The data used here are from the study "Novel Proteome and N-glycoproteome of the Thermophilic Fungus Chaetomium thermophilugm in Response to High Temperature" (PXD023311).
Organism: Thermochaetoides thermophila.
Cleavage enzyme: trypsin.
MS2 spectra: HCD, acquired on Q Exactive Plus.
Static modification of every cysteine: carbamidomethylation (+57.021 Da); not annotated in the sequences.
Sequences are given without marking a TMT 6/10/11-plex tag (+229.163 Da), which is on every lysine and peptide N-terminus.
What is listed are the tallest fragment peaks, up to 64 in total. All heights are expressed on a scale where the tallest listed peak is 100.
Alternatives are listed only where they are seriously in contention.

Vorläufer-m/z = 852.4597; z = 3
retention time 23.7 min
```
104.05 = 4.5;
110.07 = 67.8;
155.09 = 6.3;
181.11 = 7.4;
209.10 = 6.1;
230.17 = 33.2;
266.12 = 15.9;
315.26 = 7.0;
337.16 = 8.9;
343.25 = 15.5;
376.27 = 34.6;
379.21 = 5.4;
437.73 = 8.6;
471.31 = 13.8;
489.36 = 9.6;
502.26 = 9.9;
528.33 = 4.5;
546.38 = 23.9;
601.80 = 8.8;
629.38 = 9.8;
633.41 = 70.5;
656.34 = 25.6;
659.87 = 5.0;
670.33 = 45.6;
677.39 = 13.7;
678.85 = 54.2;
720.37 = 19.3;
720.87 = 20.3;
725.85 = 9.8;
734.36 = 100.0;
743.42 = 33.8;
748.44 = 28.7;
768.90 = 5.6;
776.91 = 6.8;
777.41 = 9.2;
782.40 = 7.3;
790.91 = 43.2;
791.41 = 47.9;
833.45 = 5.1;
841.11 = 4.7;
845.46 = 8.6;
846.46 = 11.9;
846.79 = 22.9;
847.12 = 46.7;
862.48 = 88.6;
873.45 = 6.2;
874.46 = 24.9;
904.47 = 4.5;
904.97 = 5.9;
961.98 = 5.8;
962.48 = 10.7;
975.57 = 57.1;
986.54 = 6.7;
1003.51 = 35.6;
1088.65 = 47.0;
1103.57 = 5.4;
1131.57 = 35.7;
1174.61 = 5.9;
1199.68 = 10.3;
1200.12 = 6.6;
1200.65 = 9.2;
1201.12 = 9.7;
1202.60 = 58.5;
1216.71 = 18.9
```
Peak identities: 376.27: y1 +K, 489.36: y2 +L, 546.38: y3 +G, 633.41: y4 +S, 748.44: y5 +D, 862.48: y6 +N, 975.57: y7 +I, 1088.65: y8 +L, 1216.71: y9 +Q, 677.39: y10++ +H, 343.25: b1 +L, 471.31: b2 +Q, 528.33: b3 +G, 629.38: b4 +T, 743.42: b5 +N, 874.46: b6 +M, 1003.51: b7 +E, 1131.57: b8 +Q, 1202.60: b9 +A, 670.33: b10++ +H, 734.36: b11++ +Q, 790.91: b12++ +L, 904.47: b14++ +IN, 961.98: b15++ +D, 845.46: y6-NH3, 1199.68: y9-NH3, 725.85: b11-NH3++, 782.40: b12-NH3++, 315.26: a1, 1103.57: a8, 1174.61: a9, 846.46: prec-H2O+++, 846.79: prec-NH3+++, 181.11: int(AH-CO), 209.10: int(AH), 266.12: int(HQ), 337.16: int(QAH), 379.21: int(HQL), 104.05: immonium M, 110.07: immonium H, 230.17: intact tag, 791.41: b12++ M+1, 847.12: prec-NH3+++ M+1, 904.97: b14++ M+1, 962.48: b15++ M+1
Top candidate: LQGTNMEQAHQLINDSGLK - 99%
PTMs: only the fixed ones | Formula: C103[13C]8H185N29[15N]2O35S | Theoretical neutral mass: 2554.3579 Da | Share of listed intensity explained: 84% | Bond coverage: 18 of 18 | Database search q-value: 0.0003 | From protein: Succinate--CoA ligase [ADP-forming] subunit beta, mitochondrial (CTHT_0005390, G0RY46) | Position in protein: 835-853 | Taxon: Chaetomium thermophilum | Precursor neutral mass: 2554.357 Da | Order not shown by the fragments: none